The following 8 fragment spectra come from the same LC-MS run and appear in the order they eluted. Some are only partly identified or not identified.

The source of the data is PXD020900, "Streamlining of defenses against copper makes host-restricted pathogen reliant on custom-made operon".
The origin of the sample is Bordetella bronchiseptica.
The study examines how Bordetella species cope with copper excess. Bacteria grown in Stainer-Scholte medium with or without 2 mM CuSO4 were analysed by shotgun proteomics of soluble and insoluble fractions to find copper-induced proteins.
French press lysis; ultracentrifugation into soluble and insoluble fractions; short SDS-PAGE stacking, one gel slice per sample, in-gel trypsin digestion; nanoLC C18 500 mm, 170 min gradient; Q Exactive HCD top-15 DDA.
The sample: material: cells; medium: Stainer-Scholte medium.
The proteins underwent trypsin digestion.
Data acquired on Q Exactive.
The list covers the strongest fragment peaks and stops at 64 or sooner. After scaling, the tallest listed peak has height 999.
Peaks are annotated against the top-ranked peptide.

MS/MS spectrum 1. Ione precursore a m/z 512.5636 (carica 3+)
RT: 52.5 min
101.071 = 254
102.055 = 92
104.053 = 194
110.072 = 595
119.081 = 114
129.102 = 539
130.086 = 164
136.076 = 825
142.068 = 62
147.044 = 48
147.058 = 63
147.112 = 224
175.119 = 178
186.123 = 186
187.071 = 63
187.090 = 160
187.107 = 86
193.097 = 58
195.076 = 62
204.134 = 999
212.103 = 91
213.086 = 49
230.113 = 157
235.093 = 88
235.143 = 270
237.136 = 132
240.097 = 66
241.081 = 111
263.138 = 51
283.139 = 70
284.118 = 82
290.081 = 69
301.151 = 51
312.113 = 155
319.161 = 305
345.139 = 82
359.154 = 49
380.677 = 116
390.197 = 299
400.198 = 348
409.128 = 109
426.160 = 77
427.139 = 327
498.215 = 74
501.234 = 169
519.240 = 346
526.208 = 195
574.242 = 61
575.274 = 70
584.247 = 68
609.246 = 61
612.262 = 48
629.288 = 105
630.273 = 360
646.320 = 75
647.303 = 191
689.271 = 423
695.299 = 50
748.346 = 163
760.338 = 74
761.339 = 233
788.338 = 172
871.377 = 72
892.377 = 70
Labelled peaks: 147.112 -> y1, 204.134 -> y2, 319.161 -> y3, 390.197 -> y4, 519.240 -> y5, 647.303 -> y6, 748.346 -> y7, 263.138 -> b2, 400.198 -> b3, 574.242 -> b4, 689.271 -> b5, 345.139 -> b5^2, 788.338 -> b6, 129.102 -> y1-H2O, 130.086 -> y1-NH3, 186.123 -> y2-H2O, 187.107 -> y2-NH3, 301.151 -> y3-H2O, 187.090 -> y4-NH3^2, 501.234 -> y5-H2O, 629.288 -> y6-H2O, 630.273 -> y6-NH3, 871.377 -> b7-H2O, 235.143 -> a2, 760.338 -> a6, 187.071 -> AD internal, 212.103 -> TQ-H2O internal, 230.113 -> TQ internal, 237.136 -> VH internal, 284.118 -> HC[Propionamide]-CO internal, 290.081 -> C[Propionamide]D internal, 312.113 -> HC[Propionamide] internal, 359.154 -> TQE internal, 427.139 -> HC[Propionamide]D internal, 526.208 -> VHC[Propionamide]D internal, 101.071 -> Imm-Q, 102.055 -> Imm-E, 110.072 -> Imm-H, 136.076 -> Imm-Y
ID: YVHC[Propionamide]DVTQEADGK
Confidence in the match: 0.90
Modified residues: propionamide on C4 | Bonds covered: 11 of 12 | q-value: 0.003 | Species: Bordetella bronchiseptica | Order not fixed by the main ion series: Y1-V2

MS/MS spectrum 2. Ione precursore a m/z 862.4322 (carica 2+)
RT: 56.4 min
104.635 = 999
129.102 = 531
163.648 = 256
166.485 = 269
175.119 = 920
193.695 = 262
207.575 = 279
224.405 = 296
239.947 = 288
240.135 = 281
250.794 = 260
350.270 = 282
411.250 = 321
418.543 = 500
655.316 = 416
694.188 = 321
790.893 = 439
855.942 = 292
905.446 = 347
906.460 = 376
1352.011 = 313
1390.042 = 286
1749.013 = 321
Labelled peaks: 175.119 -> y1, 411.250 -> y3, 655.316 -> y5, 905.446 -> y7, 790.893 -> y13^2, 240.135 -> b3
ID: AAPATDKYHIEDVHR with an M+1 precursor
Confidence in the match: 0.90
Modified residues: none | Bonds covered: 6 of 14 | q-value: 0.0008 | Species: Bordetella bronchiseptica | Order not fixed by the main ion series: A4-Y8, H9-I10, E11-D12, V13-H14

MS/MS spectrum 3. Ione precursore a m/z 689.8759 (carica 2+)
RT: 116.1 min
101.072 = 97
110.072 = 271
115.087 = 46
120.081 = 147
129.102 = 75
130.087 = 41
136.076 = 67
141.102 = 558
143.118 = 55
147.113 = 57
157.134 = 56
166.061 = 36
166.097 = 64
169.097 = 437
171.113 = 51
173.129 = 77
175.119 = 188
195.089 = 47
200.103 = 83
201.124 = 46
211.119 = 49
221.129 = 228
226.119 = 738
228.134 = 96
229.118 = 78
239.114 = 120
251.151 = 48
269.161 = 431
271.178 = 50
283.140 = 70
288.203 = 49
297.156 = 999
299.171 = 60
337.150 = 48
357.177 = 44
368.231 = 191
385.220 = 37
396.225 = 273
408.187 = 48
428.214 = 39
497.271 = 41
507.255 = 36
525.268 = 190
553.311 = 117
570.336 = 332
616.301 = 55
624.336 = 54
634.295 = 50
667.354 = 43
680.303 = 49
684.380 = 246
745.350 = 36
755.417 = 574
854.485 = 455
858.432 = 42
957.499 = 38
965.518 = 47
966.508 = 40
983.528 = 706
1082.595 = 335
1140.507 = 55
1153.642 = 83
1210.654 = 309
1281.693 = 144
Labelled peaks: 175.119 -> y1, 288.203 -> y2, 570.336 -> y5, 684.380 -> y6, 755.417 -> y7, 854.485 -> y8, 983.528 -> y9, 1082.595 -> y10, 1153.642 -> y11, 1210.654 -> y12, 1281.693 -> y13, 169.097 -> b2, 226.119 -> b3, 297.156 -> b4, 396.225 -> b5, 525.268 -> b6, 624.336 -> b7, 271.178 -> y2-NH3, 385.220 -> y3-NH3, 553.311 -> y5-NH3, 667.354 -> y6-NH3, 965.518 -> y9-H2O, 966.508 -> y9-NH3, 507.255 -> b6-H2O, 141.102 -> a2, 269.161 -> a4, 368.231 -> a5, 497.271 -> a6, 143.118 -> AV-CO internal, 171.113 -> AV internal, 200.103 -> AGA internal, 201.124 -> VE-CO internal, 228.134 -> NL internal, 229.118 -> VE internal, 283.140 -> ANP internal, 299.171 -> ANL internal, 357.177 -> GAVE internal
ID: PAGAVEVANPANLR
Confidence in the match: 0.99
Modified residues: none | Bonds covered: 11 of 13 | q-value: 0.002 | Species: Bordetella bronchiseptica | Order not fixed by the main ion series: P10-N12

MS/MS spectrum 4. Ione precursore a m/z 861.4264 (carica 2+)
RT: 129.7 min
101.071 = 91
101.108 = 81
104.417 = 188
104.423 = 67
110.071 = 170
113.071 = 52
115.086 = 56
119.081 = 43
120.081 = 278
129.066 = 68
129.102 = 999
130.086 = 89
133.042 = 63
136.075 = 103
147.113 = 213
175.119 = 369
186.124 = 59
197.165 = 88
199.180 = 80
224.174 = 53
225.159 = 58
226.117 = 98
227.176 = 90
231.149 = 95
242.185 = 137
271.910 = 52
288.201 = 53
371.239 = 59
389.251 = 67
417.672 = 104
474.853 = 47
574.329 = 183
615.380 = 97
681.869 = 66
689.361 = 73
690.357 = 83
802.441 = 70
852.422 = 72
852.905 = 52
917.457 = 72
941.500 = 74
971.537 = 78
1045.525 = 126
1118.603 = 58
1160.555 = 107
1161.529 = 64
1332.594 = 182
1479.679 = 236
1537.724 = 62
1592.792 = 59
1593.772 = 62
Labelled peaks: 175.119 -> y1, 288.201 -> y2, 574.329 -> y5, 689.361 -> y6, 802.441 -> y7, 917.457 -> y8, 1045.525 -> y9, 1160.555 -> y10, 1332.594 -> y12, 1479.679 -> y13, 242.185 -> b2, 389.251 -> b3, 224.174 -> b2-H2O, 225.159 -> b2-NH3, 371.239 -> b3-H2O, 101.108 -> a1, 852.422 -> precursor-NH3^2, 101.071 -> Imm-Q, 120.081 -> Imm-F
ID: KLFGDDQDIDNTALR with an M+1 precursor
Confidence in the match: 0.99
Modified residues: none | Bonds covered: 10 of 14 | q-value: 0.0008 | Species: Bordetella bronchiseptica | Order not fixed by the main ion series: K1-L2, G4-D5, N11-A13

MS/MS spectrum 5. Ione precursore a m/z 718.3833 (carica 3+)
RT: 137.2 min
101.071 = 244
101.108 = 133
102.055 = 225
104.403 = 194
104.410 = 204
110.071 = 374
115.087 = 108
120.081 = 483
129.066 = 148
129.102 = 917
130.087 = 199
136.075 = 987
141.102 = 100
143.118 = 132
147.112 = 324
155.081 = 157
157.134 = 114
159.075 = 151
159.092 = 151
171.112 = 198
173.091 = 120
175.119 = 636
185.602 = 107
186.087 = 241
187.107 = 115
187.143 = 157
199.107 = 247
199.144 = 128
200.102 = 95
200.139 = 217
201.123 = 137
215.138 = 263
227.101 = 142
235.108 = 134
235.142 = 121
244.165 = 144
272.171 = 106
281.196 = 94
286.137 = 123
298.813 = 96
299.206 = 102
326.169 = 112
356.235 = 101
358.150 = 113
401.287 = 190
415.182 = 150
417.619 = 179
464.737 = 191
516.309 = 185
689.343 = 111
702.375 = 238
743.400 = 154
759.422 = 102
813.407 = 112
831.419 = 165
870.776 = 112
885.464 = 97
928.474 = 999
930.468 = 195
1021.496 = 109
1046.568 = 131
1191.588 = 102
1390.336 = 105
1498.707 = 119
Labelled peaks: 175.119 -> y1, 401.287 -> y3, 516.309 -> y4, 702.375 -> y6, 831.419 -> y7, 928.474 -> y8, 464.737 -> y8^2, 200.139 -> b2, 299.206 -> b3, 813.407 -> y7-H2O, 281.196 -> b3-H2O, 141.102 -> b3-H2O^2, 286.137 -> VEG internal, 415.182 -> ADDI internal, 101.108 -> Imm-K, 102.055 -> Imm-E
ID: AKVVVEGANGPTTPEADDILR with an M+1 precursor
Confidence in the match: 0.80
Runners-up: AKVVVEGAN[Deamidated]GPTTPEADDILR (confidence 0.05)
Species: Bordetella bronchiseptica

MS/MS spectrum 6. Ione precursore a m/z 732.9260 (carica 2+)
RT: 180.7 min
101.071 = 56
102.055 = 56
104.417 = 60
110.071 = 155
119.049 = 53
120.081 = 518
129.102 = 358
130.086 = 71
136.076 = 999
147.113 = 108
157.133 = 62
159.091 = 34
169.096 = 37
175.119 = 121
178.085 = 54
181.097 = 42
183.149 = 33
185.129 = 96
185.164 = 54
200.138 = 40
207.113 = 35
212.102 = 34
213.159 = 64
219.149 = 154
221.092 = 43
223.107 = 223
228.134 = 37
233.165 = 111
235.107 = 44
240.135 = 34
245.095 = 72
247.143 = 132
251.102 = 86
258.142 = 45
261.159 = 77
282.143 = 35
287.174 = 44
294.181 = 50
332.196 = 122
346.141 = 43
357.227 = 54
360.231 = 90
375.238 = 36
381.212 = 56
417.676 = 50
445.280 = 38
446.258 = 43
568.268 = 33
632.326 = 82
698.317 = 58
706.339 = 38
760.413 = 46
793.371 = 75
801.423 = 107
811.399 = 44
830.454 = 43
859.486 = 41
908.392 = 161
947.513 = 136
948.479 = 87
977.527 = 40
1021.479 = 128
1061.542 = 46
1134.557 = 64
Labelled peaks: 147.113 -> y1, 446.258 -> y4, 632.326 -> y6, 830.454 -> y8, 977.527 -> y9, 375.238 -> b3, 129.102 -> y1-H2O, 130.086 -> y1-NH3, 258.142 -> y2-H2O, 357.227 -> b3-H2O, 102.055 -> Imm-E, 120.081 -> Imm-F
ID: KFVLFVVGEGIEK
Confidence in the match: 0.80
Runners-up: FVLFVVGEGIEKK (confidence 0.05)

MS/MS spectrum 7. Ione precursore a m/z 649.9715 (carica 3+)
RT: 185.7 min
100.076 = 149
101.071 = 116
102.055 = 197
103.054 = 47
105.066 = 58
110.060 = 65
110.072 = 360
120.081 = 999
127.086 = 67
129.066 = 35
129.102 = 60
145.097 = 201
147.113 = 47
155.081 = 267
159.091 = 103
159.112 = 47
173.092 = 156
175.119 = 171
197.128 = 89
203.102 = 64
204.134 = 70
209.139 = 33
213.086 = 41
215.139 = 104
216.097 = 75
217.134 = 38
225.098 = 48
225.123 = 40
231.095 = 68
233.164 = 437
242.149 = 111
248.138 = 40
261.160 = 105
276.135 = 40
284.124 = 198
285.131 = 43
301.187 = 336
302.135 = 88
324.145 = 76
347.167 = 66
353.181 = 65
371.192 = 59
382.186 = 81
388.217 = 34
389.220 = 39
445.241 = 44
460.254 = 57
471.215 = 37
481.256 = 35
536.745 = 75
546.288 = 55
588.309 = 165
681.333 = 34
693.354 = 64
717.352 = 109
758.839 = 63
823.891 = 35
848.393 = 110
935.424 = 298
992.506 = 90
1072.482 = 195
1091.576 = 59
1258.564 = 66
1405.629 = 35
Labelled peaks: 175.119 -> y1, 347.167 -> y3, 460.254 -> y4, 588.309 -> y6, 717.352 -> y7, 848.393 -> y8, 935.424 -> y9, 1072.482 -> y10, 536.745 -> y10^2, 1258.564 -> y11, 1405.629 -> y12, 823.891 -> y14^2, 173.092 -> b2, 302.135 -> b3, 758.839 -> y13-NH3^2, 155.081 -> b2-H2O, 284.124 -> b3-H2O, 145.097 -> a2, 129.066 -> GA internal, 203.102 -> TE-CO internal, 213.086 -> TE-H2O internal, 225.098 -> HS internal, 231.095 -> TE internal, 242.149 -> IQ internal, 248.138 -> QF-CO internal, 276.135 -> QF internal, 324.145 -> WH internal, 353.181 -> EIQ-H2O internal, 371.192 -> EIQ internal, 389.220 -> IQF internal, 471.215 -> FWH internal, 101.071 -> Imm-Q, 102.055 -> Imm-E, 110.072 -> Imm-H, 120.081 -> Imm-F, 159.091 -> Imm-W
ID: ATEIQFWHSMEGALGDR
Confidence in the match: 0.99
Modified residues: none | Bonds covered: 12 of 16 | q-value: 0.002 | Species: Bordetella bronchiseptica | Order not fixed by the main ion series: A1-T2, I4-Q5, G12-A13, G15-D16

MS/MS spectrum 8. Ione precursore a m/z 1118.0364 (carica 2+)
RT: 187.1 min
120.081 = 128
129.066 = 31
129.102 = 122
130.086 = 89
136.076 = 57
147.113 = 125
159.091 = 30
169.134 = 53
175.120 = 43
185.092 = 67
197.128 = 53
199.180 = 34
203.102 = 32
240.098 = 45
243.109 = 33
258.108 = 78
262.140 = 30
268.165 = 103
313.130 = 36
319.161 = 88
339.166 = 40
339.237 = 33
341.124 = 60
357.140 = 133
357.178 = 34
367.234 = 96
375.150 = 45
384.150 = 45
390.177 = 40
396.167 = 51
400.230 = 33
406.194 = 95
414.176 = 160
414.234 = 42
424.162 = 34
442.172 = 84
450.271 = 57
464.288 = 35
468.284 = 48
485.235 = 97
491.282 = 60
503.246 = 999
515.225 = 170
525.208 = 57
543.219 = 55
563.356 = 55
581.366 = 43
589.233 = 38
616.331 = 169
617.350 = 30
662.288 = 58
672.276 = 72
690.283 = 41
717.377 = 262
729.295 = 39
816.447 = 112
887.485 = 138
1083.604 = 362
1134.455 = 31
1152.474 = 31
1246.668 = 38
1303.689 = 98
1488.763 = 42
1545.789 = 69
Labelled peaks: no ion series assigned
ID: no peptide assigned